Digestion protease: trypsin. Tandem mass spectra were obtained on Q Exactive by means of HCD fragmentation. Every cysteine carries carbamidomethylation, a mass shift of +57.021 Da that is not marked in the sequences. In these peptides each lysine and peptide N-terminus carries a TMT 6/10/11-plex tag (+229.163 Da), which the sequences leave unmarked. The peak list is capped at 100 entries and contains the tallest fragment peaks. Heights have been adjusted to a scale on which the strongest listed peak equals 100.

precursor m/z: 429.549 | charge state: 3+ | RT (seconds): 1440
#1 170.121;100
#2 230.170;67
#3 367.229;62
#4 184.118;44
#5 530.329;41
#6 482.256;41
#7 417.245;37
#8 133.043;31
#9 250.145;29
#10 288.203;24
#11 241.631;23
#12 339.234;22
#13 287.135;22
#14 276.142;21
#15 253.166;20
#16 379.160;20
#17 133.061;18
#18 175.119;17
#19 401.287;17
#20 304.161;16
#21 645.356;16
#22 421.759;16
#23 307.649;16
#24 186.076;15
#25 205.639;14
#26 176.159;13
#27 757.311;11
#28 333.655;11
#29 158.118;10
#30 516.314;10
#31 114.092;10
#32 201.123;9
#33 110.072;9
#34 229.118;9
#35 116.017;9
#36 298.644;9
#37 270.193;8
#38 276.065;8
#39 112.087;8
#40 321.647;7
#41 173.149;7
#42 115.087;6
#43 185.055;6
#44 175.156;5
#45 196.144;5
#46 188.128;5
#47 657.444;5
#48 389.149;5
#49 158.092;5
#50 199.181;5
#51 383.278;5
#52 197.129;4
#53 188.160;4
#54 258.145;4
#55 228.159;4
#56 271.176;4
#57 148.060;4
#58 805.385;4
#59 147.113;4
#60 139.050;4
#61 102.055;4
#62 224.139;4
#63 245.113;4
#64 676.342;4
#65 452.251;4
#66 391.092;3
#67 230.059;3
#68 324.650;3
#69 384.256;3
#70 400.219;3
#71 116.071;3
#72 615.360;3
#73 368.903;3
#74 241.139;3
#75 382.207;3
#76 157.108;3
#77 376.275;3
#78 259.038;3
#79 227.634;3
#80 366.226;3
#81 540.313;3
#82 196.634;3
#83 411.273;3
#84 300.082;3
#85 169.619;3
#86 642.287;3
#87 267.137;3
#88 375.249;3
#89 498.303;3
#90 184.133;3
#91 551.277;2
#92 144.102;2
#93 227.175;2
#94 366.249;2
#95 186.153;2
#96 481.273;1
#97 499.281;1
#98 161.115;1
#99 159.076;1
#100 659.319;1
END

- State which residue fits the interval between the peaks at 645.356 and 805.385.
  Gap of 160.029 observed, consistent with residue mass 160.031 for cysteine (C) with carbamidomethylation.

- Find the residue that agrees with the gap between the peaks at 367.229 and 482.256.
  The match is aspartate (D): gap 115.027, residue mass 115.027.

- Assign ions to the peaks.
  102.06 (Imm-E) | 110.07 (Imm-H) | 112.09 (Imm-R-NH3) | 133.04 (Imm-C(cam)) | 148.06 (y1) | 184.12 (b1++) | 230.17 (tag ion) | 241.63 (b2++) | 287.14 (y2-NH3) | 304.16 (y2) | 321.65 (b3++) | 339.23 (a1) | 367.23 (b1) | 379.16 (b4++) | 383.28 (LLR internal) | 389.15 (CDL internal) | 391.09 (DCD internal) | 400.22 (y3-NH3) | 417.25 (y3) | 482.26 (b2) | 498.30 (DLLR internal) | 530.33 (y4) | 642.29 (b3) | 645.36 (y5) | 757.31 (b4) | 805.39 (y6)

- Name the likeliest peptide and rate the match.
  HDCDLLRE
Conf.: 99%